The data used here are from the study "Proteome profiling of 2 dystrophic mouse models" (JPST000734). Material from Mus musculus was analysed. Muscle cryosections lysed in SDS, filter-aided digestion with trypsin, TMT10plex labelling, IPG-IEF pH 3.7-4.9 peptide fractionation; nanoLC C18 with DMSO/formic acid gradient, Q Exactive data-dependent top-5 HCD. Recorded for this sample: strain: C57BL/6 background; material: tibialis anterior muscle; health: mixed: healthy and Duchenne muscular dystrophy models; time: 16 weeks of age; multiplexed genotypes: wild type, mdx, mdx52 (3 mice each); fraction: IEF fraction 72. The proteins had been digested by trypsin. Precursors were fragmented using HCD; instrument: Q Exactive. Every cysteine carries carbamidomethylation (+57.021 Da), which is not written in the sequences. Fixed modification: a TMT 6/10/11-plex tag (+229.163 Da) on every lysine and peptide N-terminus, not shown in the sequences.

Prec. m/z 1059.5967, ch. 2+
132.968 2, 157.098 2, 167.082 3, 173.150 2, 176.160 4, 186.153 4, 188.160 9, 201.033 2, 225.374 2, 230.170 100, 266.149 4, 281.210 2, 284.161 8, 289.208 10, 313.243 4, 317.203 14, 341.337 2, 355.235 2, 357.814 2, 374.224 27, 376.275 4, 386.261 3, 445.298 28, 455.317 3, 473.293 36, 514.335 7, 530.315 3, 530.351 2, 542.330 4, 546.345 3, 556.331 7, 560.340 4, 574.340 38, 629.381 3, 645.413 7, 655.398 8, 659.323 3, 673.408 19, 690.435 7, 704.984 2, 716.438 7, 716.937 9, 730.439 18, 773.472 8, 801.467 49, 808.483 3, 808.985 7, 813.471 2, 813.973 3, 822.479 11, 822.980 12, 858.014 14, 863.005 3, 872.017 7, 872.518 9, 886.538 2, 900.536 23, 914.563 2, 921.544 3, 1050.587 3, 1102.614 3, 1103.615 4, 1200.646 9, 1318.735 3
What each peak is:
659.323,y6
317.203,b1
374.224,b2
473.293,b3
574.340,b4
673.408,b5
801.467,b6
900.536,b7
1102.614,b8
730.439,b9^2
822.479,b11^2
872.017,b12^2
921.544,b13^2
1200.646,y8-18
556.331,b4-18
655.398,b5-18
813.471,b11-18^2
813.973,b11-17^2
863.005,b12-18^2
289.208,a1
445.298,a3
546.345,a4
645.413,a5
773.472,a6
1050.587,p-18^2
157.098,internal GV
266.149,internal PSV-18
284.161,internal PSV
455.317,internal KP
560.340,internal W[Oxidation]K
230.170,intact tag
822.980,b11^2 iso1
872.518,b12^2 iso1
Suggested sequence: SGVTVQVW[Oxidation]KPSVVEE [strong, 90%]
Molecular formula: C90[13C]8H158N20[15N]2O29 | Monoisotopic mass: 2117.1774 Da | Error: +0.7 ppm | Intensity explained: 79% | Bonds covered: 12 of 14 | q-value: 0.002 | Order taken from the database: P10-S11